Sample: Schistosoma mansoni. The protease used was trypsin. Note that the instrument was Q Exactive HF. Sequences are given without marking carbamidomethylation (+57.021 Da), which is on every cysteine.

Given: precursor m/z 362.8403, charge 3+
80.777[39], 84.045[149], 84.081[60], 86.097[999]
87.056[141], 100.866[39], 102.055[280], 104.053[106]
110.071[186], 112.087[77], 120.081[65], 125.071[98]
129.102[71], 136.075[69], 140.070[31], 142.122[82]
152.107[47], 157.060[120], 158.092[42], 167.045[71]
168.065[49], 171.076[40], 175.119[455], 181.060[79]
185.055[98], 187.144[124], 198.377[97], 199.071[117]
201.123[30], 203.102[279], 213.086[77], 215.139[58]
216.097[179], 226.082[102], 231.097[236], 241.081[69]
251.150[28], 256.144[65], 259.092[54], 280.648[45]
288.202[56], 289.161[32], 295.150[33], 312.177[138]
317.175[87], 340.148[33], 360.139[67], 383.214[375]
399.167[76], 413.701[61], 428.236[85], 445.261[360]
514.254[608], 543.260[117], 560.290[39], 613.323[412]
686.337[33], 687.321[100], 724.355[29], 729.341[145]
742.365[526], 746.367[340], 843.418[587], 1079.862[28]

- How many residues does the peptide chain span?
  Length: 8 residues.

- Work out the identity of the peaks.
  {"175.119": "y1 +R", "445.261": "y3 +NR", "560.290": "y4 +D", "280.648": "y4(2+)", "746.367": "y5 +W", "843.418": "y6 +P", "158.092": "y1-NH3", "428.236": "y3-NH3", "543.260": "y4-NH3", "729.341": "y5-NH3", "413.701": "y6-NH3(2+)", "226.082": "b2-H2O", "87.056": "a1", "216.097": "a2", "399.167": "internal PWD", "84.045": "imm E-H2O", "102.055": "imm E", "112.087": "imm R-NH3"}

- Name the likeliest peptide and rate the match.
  * NEPWDNRR, probability 0.99
Further peaks fit a co-eluting peptide: LTEEVMAHR [z=3] - b2 215.139, y2 312.177, y3 383.214, y4 514.254, y5 613.323, y6 742.365